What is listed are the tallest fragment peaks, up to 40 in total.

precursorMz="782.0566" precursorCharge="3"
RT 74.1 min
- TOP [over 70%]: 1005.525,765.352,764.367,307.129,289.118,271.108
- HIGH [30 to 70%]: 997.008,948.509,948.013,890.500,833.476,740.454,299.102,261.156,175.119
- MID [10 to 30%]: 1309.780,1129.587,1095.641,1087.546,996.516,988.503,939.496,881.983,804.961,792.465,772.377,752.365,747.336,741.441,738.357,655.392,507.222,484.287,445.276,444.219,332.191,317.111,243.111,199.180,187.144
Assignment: [Acetyl]-EYDDNGEGITIFRPLHLANK [75%]
Precursor neutral mass: 2343.148 Da
Peak assignments: 261.156 -> y2; 307.129 -> a2; 317.111 -> b2-H2O; 332.191 -> y3; 445.276 -> y4; 655.392 -> y11 2+; 740.454 -> y13 2+; 792.465 -> y7; 804.961 -> y14 2+; 833.476 -> y15 2+; 881.983 -> y16-NH3 2+; 890.500 -> y16 2+; 939.496 -> y17-NH3 2+; 948.013 -> y17 2+; 948.509 -> y17 2+ M+1; 996.516 -> y18-H2O 2+; 997.008 -> y18-NH3 2+; 1005.525 -> y18 2+; 1095.641 -> y9; 1309.780 -> y11

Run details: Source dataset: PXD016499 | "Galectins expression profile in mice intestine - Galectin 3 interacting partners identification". The analysed material came from Mus musculus. The sample: strain: C57BL/6; material: jejunum enterocytes. The digestion used trypsin. Fragmentation = HCD.